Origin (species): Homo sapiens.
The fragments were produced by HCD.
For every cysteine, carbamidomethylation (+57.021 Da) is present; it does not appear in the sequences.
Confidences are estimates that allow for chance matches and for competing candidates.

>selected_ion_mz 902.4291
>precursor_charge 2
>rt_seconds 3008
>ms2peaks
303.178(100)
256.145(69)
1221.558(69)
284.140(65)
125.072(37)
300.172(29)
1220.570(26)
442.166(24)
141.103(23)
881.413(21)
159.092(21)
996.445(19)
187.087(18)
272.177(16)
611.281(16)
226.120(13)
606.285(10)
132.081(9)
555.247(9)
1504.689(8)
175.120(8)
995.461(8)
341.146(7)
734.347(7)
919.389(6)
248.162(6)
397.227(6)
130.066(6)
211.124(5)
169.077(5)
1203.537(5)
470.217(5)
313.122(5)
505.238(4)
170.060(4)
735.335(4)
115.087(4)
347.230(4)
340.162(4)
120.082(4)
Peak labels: 175.120 y1 +R; 303.178 y2 +Q; 505.238 y4 +SD; 606.285 y5 +T; 734.347 y6 +Q; 881.413 y7 +F; 996.445 y8 +N(+0.98); 1221.558 y10 +PQ; 611.281 y10++; 1504.689 y12 +PW; 300.172 b2 +LW; 397.227 b3 +P; 1203.537 y10-H2O; 272.177 a2; 226.120 internal PQ; 256.145 internal WP-CO; 284.140 internal WP; 341.146 internal PQN(+0.98); 470.217 internal WPW; 120.082 imm. F; 159.092 imm. W
Best hit: LWPWPQN(+0.98)FQTSDQR (confidence 70%) or LWPWPQ(+0.98)NFQTSDQR (confidence 25%)
The doubt is over which residue is modified.
Protein's organism: Homo sapiens